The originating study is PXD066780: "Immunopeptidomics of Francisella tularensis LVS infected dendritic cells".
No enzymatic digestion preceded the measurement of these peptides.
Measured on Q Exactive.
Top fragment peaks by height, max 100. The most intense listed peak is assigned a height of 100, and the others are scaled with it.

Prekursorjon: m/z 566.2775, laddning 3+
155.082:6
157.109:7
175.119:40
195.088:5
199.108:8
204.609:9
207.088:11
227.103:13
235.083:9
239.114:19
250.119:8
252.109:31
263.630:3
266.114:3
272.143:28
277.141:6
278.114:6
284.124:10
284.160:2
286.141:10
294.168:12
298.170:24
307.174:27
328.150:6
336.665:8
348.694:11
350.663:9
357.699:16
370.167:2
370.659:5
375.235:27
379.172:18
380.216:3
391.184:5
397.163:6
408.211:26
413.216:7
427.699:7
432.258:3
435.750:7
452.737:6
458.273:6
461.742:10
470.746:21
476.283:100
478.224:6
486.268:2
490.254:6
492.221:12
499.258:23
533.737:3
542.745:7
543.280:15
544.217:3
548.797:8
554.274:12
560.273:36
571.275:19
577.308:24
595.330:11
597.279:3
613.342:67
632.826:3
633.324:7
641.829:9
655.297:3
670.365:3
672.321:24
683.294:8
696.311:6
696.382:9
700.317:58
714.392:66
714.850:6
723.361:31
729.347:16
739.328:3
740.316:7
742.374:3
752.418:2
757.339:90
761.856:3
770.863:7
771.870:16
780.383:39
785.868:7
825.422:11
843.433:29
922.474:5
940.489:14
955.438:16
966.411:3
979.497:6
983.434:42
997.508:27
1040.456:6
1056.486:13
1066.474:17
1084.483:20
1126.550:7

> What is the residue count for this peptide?
14 amino acid residues.

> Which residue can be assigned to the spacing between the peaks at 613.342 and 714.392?
Difference 101.050, in line with threonine (T) (residue mass 101.048).

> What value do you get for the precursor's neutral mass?
It comes to 1695.811 Da, via (m/z − 1.00728) × 3.

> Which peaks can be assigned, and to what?
175.119 (y1 +R), 375.235 (y3 +SL), 476.283 (y4 +T), 613.342 (y5 +H), 307.174 (y5(2+)), 714.392 (y6 +T), 357.699 (y6(2+)), 843.433 (y7 +E), 940.489 (y8 +P), 470.746 (y8(2+)), 997.508 (y9 +G), 499.258 (y9(2+)), 1126.550 (y10 +E), 770.863 (y13(2+) +HNY), 294.168 (b2 +RH), 408.211 (b3 +N), 204.609 (b3(2+)), 571.275 (b4 +Y), 286.141 (b4(2+)), 700.317 (b5 +E), 350.663 (b5(2+)), 757.339 (b6 +G), 379.172 (b6(2+)), 427.699 (b7(2+) +P), 983.434 (b8 +E), 492.221 (b8(2+)), 1084.483 (b9 +T), 542.745 (b9(2+)), 761.856 (b13(2+)), 157.109 (y1-18), 458.273 (y4-18), 595.330 (y5-18), 298.170 (y5-18(2+)), 696.382 (y6-18), 348.694 (y6-18(2+)), 825.422 (y7-18), 413.216 (y7-18(2+)), 922.474 (y8-18), 461.742 (y8-18(2+)), 979.497 (y9-18), 490.254 (y9-18(2+)), 277.141 (b2-17), 391.184 (b3-17), 683.294 (b5-17), 739.328 (b6-18), 740.316 (b6-17), 370.167 (b6-18(2+)), 370.659 (b6-17(2+)), 966.411 (b8-17), 1066.474 (b9-18), 533.737 (b9-18(2+)), 696.311 (b12-18(2+)), 380.216 (a3), 543.280 (a4), 672.321 (a5), 729.347 (a6), 955.438 (a8), 1056.486 (a9), 560.273 (prec-18(3+)), 155.082 (internal GP), 199.108 (internal PE-28), 227.103 (internal PE), 239.114 (internal TH), 250.119 (internal NY-28), 252.109 (internal HN), 266.114 (internal EGP-18), 278.114 (internal NY), 284.124 (internal EGP), 328.150 (internal PET), 544.217 (internal HNYE)

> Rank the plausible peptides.
RHNYEGPETHTSLR
Certainty: near certain